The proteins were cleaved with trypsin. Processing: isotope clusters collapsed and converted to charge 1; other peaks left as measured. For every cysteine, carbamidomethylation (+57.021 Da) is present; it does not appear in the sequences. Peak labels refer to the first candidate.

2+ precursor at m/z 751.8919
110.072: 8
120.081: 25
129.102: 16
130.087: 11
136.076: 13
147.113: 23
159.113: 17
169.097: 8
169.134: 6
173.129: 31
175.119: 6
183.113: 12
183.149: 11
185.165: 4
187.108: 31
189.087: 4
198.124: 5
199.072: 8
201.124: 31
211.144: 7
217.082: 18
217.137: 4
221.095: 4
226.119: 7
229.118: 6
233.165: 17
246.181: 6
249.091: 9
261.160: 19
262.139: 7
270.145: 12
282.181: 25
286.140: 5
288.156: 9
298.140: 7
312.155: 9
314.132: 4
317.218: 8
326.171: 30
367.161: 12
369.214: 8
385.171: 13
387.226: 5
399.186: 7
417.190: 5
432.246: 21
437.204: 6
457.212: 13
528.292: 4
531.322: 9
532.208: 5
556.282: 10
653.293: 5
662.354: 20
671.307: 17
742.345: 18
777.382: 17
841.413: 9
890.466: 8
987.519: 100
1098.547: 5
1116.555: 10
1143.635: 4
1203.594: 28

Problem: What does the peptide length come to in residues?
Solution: Length: 14 residues.

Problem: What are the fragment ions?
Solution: 147.113 [y_1 +K] | 246.181 [y_2 +V] | 317.218 [y_3 +A] | 432.246 [y_4 +D] | 662.354 [y_6 +MV] | 777.382 [y_7 +D] | 890.466 [y_8 +L] | 987.519 [y_9 +P] | 1116.555 [y_10 +E] | 1203.594 [y_11 +S] | 187.108 [b_2 +VS] | 387.226 [b_4 +IS] | 129.102 [y_1-H2O] | 130.087 [y_1-NH3] | 1098.547 [y_10-H2O] | 169.097 [b_2-H2O] | 282.181 [b_3-H2O] | 369.214 [b_4-H2O] | 159.113 [a_2] | 173.129 [internal SI-CO] | 183.113 [internal SI-H2O] | 183.149 [internal PL-CO] | 189.087 [internal SE-CO] | 199.072 [internal SE-H2O] | 201.124 [internal SI] | 211.144 [internal PL] | 217.082 [internal SE] | 229.118 [internal LD] | 270.145 [internal SIS-H2O] | 286.140 [internal VDA] | 288.156 [internal SIS] | 314.132 [internal SEP] | 326.171 [internal PLD] | 457.212 [internal PLDM] | 556.282 [internal PLDMV] | 671.307 [internal PLDMVD]

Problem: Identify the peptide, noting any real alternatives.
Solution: VSISEPLDMVDAVK
Assignment confidence: confident, 99%